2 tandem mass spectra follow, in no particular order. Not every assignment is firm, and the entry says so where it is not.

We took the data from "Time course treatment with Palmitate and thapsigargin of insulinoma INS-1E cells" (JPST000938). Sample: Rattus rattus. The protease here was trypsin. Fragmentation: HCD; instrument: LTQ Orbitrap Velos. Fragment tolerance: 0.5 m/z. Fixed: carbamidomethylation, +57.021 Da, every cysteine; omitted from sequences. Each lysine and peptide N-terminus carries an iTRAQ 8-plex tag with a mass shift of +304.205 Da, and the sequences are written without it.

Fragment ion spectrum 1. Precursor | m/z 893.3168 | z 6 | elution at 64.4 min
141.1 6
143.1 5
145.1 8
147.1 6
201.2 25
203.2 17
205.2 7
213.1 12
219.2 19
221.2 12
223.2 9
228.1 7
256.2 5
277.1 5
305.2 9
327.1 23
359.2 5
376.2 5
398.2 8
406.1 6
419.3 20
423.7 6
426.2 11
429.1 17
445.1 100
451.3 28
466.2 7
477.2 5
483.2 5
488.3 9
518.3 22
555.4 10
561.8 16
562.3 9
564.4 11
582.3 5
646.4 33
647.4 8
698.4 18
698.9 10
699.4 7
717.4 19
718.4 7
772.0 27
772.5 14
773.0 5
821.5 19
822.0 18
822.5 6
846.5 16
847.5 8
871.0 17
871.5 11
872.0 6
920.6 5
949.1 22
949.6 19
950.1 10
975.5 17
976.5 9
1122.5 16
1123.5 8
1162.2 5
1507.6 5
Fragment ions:
y1+ +K: 451.3
y3++ +TT: 327.1
y6++ +NPT: 483.2
y8++ +VV: 582.3
y12++: 871.0
y5++ or b4++: 426.2
Hits:
  CLLCQKEFVSESGVKYHINSIHAEDWFVVNPTTTK at M+1 | 0.30
  DNLKSEFHLENLAVCGSNLFTAGTETTSTTLRFGLLLLMK | 0.20
The evidence is split between these peptides.

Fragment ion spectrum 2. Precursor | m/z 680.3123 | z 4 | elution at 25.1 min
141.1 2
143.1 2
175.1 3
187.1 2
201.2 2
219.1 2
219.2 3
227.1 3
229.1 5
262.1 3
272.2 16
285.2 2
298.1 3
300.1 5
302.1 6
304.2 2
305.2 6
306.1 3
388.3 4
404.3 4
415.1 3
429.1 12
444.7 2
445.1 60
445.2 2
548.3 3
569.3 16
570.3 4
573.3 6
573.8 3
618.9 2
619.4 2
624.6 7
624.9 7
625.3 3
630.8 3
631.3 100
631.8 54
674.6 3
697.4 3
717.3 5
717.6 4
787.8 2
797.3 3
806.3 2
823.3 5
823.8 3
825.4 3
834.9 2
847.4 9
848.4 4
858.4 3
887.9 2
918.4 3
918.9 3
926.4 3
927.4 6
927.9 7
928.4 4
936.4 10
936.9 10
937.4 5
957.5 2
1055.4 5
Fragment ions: no assignments
Hits: unassigned